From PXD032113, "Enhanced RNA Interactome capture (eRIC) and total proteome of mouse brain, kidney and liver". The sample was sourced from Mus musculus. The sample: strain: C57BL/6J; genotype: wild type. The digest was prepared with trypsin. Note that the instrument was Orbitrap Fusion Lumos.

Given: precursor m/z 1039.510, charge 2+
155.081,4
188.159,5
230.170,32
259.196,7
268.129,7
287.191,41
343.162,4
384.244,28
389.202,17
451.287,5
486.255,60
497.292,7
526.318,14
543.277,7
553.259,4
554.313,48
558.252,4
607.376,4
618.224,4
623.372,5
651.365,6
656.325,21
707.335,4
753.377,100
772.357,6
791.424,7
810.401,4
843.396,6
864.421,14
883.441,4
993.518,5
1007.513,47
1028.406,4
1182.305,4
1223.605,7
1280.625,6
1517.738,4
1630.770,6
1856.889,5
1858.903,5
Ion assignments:
mz,ion
772.357,y8
843.396,y9 +A
1223.605,y13
1280.625,y14 +G
287.191,b1 +(+229.16)-G
384.244,b2 +P
497.292,b3 +P(+15.99)
554.313,b4 +G
651.365,b5 +P
1517.738,y17-CH4SO
1630.770,y18-CH4SO
791.424,b7-CH4SO
259.196,a1
526.318,a4
623.372,a5
1007.513,precursor-CH4SO²⁺
268.129,internal PP(+15.99)G
230.170,intact tag
Best candidate: (+229.16)-GPP(+15.99)GPM(+15.99)GPP(+15.99)GLAGPP(+15.99)GESGR
Certainty: outside chance, 35%
Also possible: something else, favoured, 65%
Neutral mass: 2077.005 Da